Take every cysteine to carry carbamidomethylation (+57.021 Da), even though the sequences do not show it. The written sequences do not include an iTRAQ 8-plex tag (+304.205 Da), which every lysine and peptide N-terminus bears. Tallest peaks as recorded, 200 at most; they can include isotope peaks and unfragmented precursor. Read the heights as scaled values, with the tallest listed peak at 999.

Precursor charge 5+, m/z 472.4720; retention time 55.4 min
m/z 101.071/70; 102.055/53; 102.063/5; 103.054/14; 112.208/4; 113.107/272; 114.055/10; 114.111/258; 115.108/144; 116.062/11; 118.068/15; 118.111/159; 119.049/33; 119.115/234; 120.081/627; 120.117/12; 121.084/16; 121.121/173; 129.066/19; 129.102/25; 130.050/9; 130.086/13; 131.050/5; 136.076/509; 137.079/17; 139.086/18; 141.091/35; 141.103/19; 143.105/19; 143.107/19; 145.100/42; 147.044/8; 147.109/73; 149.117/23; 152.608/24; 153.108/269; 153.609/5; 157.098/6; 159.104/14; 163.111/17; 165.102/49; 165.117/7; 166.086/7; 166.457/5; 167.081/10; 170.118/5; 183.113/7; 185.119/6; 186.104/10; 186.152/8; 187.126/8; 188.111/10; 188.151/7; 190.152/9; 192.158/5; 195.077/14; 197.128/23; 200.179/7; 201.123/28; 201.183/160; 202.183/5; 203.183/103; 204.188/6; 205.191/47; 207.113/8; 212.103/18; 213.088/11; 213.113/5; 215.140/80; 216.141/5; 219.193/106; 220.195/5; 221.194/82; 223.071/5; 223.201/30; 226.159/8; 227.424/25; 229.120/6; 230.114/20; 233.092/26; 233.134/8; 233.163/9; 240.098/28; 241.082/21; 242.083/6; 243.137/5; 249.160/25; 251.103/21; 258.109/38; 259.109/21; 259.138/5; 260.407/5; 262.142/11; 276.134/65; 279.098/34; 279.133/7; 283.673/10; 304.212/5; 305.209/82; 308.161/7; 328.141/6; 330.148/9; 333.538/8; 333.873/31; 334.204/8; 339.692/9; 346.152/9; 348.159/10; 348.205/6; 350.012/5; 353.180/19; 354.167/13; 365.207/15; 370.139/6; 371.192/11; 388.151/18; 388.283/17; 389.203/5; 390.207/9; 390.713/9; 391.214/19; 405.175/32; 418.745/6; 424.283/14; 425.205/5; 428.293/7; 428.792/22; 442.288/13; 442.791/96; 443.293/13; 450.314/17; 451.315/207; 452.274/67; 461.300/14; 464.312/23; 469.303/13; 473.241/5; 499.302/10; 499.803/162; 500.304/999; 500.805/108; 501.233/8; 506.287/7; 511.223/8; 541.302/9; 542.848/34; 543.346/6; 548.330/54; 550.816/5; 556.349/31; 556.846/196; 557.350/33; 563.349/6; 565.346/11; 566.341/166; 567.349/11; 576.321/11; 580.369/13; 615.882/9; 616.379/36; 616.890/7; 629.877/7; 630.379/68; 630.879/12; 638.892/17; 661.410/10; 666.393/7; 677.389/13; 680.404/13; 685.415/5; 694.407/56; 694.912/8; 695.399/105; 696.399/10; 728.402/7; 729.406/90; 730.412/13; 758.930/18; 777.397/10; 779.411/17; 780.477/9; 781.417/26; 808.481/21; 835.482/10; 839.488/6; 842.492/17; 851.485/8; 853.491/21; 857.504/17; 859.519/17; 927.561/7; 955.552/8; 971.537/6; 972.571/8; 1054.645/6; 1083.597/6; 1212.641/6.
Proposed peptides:
* FKDIFQEIYDK (prob. 99%)
Modified residues: only the fixed ones
Chemical formula: C90[13C]21H172N23[15N]3O29
Calculated mass: 2357.3399 Da
Precursor error: -6.9 ppm
Bonds covered: 10 of 10
Observed mass: 2357.324 Da
Order not shown by the fragments: none
Peak identities: b3 2+ 500.304 | immonium Y 136.076 | reporter 113.107 | reporter 114.111 | reporter 119.115 | y1 451.315 | b4 2+ 556.846 | reporter 121.121 | y2 566.341 | reporter 118.111 | reporter 115.108 | b3 2+ 13C 500.805 | b2 2+ 442.791 | y3 729.406 | cleaved tag 305.209 | immonium Q 101.071 | b5 2+ 630.379 | b1 452.274 | FQ internal 276.134 | b6 2+ 694.407 | y2-H2O 548.330 | immonium E 102.055 | QE internal 258.109 | b4 2+ 13C 557.350 | FQE internal 405.175 | QE-H2O internal 240.098 | KDIF internal 808.481 | QE-CO internal 230.114 | QEI-H2O internal 353.180 | b7 2+ 758.930 | y4 842.492 | immonium Y 13C 137.079 | y3 2+ 365.207 | a1 424.283 | b2 2+ 13C 443.293 | y3 13C 730.412 | b5 2+ 13C 630.879 | reporter 120.117 | y2 13C 567.349 | QEI internal 371.192 | KDI internal 661.410 | y2 2+ 283.673 | y1 2+ 226.159 | b6 2+ 13C 694.912

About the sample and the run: Source species: Capra hircus. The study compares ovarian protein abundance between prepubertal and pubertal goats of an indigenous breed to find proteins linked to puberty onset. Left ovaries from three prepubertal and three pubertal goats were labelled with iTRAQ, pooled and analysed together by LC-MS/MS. Sample details: strain: Anhui white goat; material: ovary; itraq mix: prepubertal and pubertal ovaries. enzyme=trypsin. The mass spectrometer was Q Exactive HF.